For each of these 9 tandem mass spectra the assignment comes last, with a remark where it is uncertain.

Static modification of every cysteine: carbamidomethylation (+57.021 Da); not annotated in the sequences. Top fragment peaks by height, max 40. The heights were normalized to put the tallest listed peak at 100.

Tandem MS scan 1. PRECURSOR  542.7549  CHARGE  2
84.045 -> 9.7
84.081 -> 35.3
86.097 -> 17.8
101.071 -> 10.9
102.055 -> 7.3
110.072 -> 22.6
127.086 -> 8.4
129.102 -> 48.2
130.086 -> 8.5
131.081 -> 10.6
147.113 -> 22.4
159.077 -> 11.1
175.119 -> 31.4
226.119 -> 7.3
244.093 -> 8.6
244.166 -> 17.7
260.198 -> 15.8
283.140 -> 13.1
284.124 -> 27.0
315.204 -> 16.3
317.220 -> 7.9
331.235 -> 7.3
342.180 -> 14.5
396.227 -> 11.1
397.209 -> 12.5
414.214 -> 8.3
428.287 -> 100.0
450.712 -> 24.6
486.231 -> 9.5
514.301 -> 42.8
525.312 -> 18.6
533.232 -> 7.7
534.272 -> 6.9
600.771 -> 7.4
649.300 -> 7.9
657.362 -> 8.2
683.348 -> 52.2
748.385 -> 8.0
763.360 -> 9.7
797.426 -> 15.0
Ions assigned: 175.119 is y1, 683.348 is y7, 342.180 is y7^2+, 159.077 is b2, 414.214 is y4-H2O, 131.081 is a2, 84.045 is E-H2O immonium, 102.055 is E immonium
Rank 1: SAGGEPGPEAGR - 90%
Modified residues: none; Elemental formula: C43H69N15O18; Precursor error: +0.7 ppm

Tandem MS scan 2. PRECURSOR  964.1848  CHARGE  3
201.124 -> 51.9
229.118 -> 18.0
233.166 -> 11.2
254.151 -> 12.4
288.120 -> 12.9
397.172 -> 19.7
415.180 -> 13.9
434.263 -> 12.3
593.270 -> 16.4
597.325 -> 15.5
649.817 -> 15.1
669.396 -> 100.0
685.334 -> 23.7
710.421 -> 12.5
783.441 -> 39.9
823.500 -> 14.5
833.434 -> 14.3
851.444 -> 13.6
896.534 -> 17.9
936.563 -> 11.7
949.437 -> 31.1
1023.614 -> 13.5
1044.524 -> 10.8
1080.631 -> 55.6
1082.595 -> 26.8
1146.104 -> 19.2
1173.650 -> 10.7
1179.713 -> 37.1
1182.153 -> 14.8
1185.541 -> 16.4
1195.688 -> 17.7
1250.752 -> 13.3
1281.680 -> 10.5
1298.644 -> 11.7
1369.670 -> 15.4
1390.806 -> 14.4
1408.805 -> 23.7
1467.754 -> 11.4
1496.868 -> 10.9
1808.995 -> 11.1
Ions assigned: 669.396 is y7, 783.441 is y8, 896.534 is y9, 1082.595 is y10, 1195.688 is y11, 1496.868 is y14, 1182.153 is y22^2+, 229.118 is b2, 415.180 is b4, 1173.650 is y22-NH3^2+, 397.172 is b4-H2O, 201.124 is a2
Rank 1: EVADLSMGDLLLHTTVIWLNPPASLGK - 90%
Modified residues: none; Elemental formula: C131H212N32O39S; Precursor error: +0.5 ppm

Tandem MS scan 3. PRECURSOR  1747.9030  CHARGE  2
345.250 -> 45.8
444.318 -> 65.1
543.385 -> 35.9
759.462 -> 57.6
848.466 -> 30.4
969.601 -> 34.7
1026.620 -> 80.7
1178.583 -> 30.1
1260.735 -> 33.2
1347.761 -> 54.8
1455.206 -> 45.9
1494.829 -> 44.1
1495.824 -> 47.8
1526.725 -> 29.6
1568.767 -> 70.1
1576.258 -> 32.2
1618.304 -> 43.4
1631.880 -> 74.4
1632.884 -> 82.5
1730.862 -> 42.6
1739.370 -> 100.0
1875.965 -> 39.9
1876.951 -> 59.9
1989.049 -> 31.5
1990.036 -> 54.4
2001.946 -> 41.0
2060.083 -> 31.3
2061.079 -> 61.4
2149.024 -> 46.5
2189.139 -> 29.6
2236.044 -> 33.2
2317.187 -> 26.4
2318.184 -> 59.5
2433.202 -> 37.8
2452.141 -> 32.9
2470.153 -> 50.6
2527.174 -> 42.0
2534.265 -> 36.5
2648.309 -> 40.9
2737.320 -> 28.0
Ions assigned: 345.250 is y3, 444.318 is y4, 543.385 is y5, 759.462 is y7, 969.601 is y9, 1026.620 is y10, 1260.735 is y12, 1347.761 is y13, 1494.829 is y14, 1631.880 is y15, 1875.965 is y17, 1989.049 is y18, 2060.083 is y19, 2317.187 is y21, 848.466 is b8, 1178.583 is b11, 1730.862 is b16-H2O, 2452.141 is b22-NH3, 1739.370 is precursor-NH3^2+, 1495.824 is y14 13C, 1632.884 is y15 13C, 1990.036 is y18 13C, 2061.079 is y19 13C, 2318.184 is y21 13C
Rank 1: LFVGGLNFNTDEQALEDHFSSFGPISEVVVVK - 90%
Modified residues: none; Elemental formula: C160H240N38O50; Precursor error: +14.6 ppm

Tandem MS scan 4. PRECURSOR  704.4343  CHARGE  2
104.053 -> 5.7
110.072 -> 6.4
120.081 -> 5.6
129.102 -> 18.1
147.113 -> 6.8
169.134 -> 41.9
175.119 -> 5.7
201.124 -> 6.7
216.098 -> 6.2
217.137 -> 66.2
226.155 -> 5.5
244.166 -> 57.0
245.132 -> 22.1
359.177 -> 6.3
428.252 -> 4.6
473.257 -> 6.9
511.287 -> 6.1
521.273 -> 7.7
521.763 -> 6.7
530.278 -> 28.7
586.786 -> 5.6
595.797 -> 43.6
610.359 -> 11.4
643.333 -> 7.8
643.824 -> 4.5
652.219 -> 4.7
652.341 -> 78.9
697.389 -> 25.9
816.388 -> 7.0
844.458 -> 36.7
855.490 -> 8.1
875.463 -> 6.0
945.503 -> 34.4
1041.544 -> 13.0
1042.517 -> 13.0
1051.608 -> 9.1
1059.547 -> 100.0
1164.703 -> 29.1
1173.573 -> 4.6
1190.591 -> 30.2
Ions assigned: 147.113 is y1, 244.166 is y2, 855.490 is b7, 428.252 is b7^2+, 1051.608 is b9, 1164.703 is b10, 129.102 is y1-H2O, 226.155 is y2-H2O
Rank 1: KLNKEELPVIPK - 90%
Modified residues: none; Elemental formula: C65H114N16O18; Precursor error: +3.1 ppm

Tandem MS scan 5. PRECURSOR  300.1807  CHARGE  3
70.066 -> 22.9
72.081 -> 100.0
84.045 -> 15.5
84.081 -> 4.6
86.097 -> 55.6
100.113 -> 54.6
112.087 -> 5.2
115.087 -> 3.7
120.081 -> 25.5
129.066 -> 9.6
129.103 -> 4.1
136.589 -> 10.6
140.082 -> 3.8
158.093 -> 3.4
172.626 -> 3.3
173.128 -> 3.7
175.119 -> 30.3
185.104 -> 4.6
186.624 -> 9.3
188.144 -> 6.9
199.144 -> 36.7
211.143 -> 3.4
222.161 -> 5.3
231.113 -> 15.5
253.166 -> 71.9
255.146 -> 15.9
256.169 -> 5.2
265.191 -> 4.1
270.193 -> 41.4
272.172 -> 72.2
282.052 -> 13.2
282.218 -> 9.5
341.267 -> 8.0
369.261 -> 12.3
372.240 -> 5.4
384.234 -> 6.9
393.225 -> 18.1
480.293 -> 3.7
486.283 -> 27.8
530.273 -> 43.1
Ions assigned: 175.119 is y1, 272.172 is y2, 136.589 is y2^2+, 530.273 is y5, 270.193 is b2, 369.261 is b3, 158.093 is y1-NH3, 255.146 is y2-NH3, 253.166 is b2-NH3, 341.267 is a3, 70.066 is P immonium, 72.081 is V immonium, 86.097 is L/I immonium, 112.087 is R-NH3 immonium
Rank 1: RIVSGNPR - 95%
Modified residues: none; Elemental formula: C37H67N15O11; Precursor error: +6.5 ppm

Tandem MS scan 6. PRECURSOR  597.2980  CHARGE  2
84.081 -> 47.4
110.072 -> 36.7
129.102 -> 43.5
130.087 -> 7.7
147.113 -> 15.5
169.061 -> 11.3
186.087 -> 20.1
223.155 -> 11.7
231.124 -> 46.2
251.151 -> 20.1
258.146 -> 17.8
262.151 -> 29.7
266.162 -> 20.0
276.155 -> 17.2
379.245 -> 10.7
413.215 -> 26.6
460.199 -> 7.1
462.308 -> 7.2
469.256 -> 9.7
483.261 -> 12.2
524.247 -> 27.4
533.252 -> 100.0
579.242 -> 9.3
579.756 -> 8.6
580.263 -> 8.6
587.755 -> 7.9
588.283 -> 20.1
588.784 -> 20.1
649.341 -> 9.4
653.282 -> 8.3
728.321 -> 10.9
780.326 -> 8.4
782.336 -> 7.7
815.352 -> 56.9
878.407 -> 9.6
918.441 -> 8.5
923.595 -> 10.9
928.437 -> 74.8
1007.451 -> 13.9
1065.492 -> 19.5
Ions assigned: 147.113 is y1, 276.155 is y2, 413.215 is y3, 728.321 is y6, 815.352 is y7, 928.437 is y8, 1065.492 is y9, 533.252 is y9^2+, 266.162 is b2, 379.245 is b3, 262.151 is b5^2+, 918.441 is b8, 524.247 is b9^2+, 129.102 is y1-H2O, 130.087 is y1-NH3, 258.146 is y2-H2O, 653.282 is y5-H2O, 588.784 is precursor-NH3^2+, 223.155 is int. HL-CO, 251.151 is int. HL, 84.081 is K-NH3 immonium, 110.072 is H immonium
Rank 1: KHLSGEEHEK - 99%
Modified residues: none; Elemental formula: C50H80N16O18; Precursor error: -1.8 ppm

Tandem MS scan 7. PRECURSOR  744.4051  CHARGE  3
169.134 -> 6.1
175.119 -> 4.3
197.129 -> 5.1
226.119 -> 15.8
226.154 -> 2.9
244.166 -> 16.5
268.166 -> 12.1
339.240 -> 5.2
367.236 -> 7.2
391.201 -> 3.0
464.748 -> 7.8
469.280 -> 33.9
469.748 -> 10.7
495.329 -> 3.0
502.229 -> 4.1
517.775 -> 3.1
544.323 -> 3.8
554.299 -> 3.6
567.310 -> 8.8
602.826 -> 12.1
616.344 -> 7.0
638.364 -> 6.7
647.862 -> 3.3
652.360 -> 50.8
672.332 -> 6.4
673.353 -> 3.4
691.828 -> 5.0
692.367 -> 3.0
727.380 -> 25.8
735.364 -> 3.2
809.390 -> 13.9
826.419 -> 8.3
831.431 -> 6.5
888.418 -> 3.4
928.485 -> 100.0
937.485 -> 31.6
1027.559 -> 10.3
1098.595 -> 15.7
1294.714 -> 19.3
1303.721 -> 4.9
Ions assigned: 175.119 is y1, 544.323 is y5, 831.431 is y8, 928.485 is y9, 464.748 is y9^2+, 1027.559 is y10, 1098.595 is y11, 1294.714 is y13, 647.862 is y13^2+, 672.332 is b5, 809.390 is b6, 937.485 is b7, 517.775 is b8^2+, 567.310 is b9^2+, 602.826 is b10^2+, 1303.721 is b11, 652.360 is b11^2+, 727.380 is y7-NH3, 692.367 is b12-NH3^2+, 169.134 is int. PV-CO, 197.129 is int. PV, 226.154 is int. KP, 268.166 is int. PVA, 367.236 is int. PVAV
Rank 1: KREEEHKPVAVPSAEAQGLR - 99%
Modified residues: none; Elemental formula: C95H159N31O31; Precursor error: +5.2 ppm

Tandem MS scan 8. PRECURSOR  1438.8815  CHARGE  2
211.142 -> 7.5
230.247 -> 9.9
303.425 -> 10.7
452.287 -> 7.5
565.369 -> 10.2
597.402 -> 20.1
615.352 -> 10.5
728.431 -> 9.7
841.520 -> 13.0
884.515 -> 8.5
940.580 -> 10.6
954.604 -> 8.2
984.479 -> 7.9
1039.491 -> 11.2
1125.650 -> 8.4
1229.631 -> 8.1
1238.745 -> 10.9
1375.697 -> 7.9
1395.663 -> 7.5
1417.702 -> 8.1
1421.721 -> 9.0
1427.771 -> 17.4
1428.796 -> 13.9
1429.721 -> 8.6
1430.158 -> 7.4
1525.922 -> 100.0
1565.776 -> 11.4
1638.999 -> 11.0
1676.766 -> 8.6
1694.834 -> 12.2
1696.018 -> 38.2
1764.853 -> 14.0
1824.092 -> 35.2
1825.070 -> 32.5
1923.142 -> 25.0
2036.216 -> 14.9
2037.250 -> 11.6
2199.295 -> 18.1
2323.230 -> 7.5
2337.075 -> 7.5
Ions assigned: 597.402 is y5, 1525.922 is y14, 1638.999 is y15, 1696.018 is y16, 1824.092 is y17, 1923.142 is y18, 2036.216 is y19, 2199.295 is y20, 565.369 is b6, 841.520 is b8, 954.604 is b9, 1238.745 is b12, 211.142 is int. LP, 452.287 is int. PLAGL, 615.352 is int. PLAGLY
Rank 1: LLPLAGLYLVQGLPYGLQSGLLPVLLR - 90%
Modified residues: none; Elemental formula: C139H230N32O33; Precursor error: +6.3 ppm

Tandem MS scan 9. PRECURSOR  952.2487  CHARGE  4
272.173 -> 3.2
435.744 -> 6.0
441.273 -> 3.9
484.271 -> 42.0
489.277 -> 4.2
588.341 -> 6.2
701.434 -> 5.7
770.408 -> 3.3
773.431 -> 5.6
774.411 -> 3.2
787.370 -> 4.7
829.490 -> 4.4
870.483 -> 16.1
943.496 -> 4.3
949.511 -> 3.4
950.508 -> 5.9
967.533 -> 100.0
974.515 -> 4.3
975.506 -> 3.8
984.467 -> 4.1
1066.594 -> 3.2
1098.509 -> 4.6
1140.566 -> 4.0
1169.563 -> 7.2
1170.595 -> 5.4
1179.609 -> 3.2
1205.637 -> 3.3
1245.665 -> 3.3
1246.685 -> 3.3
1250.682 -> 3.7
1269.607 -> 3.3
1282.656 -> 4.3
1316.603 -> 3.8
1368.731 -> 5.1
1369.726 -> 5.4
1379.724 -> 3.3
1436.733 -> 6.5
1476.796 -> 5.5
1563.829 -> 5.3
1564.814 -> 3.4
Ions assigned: 773.431 is y7, 870.483 is y8, 435.744 is y8^2+, 967.533 is y9, 484.271 is y9^2+, 1066.594 is y10, 441.273 is b4, 588.341 is b5, 701.434 is b6, 829.490 is b7, 950.508 is y9-NH3, 1250.682 is y12-H2O, 1379.724 is y13-H2O, 1436.733 is y26-H2O^2+
Rank 1: IVVEFLQSNSDSTYEDLINKIETTVPPSGLNLNR - 60%; else none of these - 40%

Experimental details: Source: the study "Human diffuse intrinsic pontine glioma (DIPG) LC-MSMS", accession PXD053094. The sample material stems from Homo sapiens. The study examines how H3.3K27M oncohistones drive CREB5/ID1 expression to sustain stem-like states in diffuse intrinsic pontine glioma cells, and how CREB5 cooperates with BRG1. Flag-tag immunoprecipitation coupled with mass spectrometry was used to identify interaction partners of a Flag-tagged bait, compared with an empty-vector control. The sample: material: anti-Flag immunoprecipitate from whole-cell lysate; extract: Flag affinity pull-down, SDS-PAGE gel bands. Protease used: trypsin. Which instrument and fragmentation? Q Exactive HF and HCD.